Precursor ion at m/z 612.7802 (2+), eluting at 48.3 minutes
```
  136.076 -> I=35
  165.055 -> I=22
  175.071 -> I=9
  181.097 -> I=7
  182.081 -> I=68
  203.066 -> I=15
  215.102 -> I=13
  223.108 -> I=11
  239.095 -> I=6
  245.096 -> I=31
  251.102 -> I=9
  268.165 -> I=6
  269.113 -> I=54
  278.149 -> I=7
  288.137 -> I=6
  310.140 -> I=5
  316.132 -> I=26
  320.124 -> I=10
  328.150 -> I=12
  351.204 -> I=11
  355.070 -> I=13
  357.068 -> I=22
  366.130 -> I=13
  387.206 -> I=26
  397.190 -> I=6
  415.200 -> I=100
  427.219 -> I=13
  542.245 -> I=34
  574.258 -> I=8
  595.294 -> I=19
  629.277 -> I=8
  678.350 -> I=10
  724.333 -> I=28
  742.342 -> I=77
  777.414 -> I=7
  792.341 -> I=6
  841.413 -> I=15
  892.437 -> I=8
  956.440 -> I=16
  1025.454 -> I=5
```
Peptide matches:
1. M[Oxidation]PAVPTEVDSY - 98%
PTMs: oxidation on M1
Chemical formula: C53H81N11O20S
Monoisotopic mass: 1223.5380 Da
Precursor mass error: +6.4 ppm
Intensity explained: 88%
Source protein: PAN2-PAN3 deadenylation complex subunit PAN3 (PAN3, Q58A45)
Position in protein: 469-479
Protein's organism: Homo sapiens
Precursor neutral mass: 1223.546 Da
Order taken from the database: M1-P2, P5-E7
Peaks accounted for: 415.200 b4, 742.342 b7, 182.081 y1, 269.113 y2, 136.076 imm Y, 542.245 int. PTEVD, 245.096 b2, 724.333 b7-H2O, 316.132 b3, 387.206 a4, 595.294 b6-H2O, 956.440 b9, 203.066 int. DS, 841.413 b8, 366.130 y3-H2O, 427.219 int. VPTE, 215.102 int. VD, 328.150 int. PTE, 351.204 b4-CH4SO, 678.350 b7-CH4SO, 251.102 y2-H2O, 175.071 int. DS-CO, 892.437 b9-CH4SO, 629.277 int. PTEVDS, 181.097 b2-CH4SO, 777.414 b8-CH4SO, 268.165 int. PAV, 288.137 a3, 792.341 y7-H2O, 397.190 b4-H2O, 310.140 int. PTE-H2O, 1025.454 b10-H2O

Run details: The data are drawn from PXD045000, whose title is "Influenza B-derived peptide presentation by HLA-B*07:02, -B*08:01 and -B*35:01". Sample organism: Homo sapiens. Sample details: strain: C1R.B*35:01; material: B-lymphoblastoid cells; genotype: transfected with HLA-B*35:01; treatment: uninfected; extract: HLA class I peptides immunopurified with W6/32 antibody; fraction: pool 7. Prep note: protease digestion skipped. Recorded on Q Exactive.